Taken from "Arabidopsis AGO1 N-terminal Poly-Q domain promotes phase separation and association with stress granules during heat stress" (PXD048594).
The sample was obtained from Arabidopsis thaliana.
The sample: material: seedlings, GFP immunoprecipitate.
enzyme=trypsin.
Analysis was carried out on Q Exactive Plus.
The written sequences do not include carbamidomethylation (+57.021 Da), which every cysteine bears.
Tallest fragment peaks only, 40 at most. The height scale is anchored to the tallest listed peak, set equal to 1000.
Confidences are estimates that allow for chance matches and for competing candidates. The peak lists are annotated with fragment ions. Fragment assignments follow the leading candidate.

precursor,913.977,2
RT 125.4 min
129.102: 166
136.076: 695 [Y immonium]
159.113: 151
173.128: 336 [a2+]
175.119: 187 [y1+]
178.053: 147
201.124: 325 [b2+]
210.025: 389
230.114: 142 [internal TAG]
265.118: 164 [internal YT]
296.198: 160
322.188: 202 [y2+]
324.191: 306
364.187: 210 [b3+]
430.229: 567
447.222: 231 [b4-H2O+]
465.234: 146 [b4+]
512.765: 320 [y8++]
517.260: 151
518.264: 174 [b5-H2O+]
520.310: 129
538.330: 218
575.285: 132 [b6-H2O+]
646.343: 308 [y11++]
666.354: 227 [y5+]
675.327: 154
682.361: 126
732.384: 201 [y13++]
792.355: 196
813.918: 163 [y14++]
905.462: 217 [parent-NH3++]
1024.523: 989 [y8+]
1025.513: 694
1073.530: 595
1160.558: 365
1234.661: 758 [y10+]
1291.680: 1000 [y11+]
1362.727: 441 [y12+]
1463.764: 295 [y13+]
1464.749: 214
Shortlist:
* SLYTAGPLPFNSKEFR, probability 99%
Mods: none; Monoisotopic mass: 1825.9363 Da; Matched intensity: 62%; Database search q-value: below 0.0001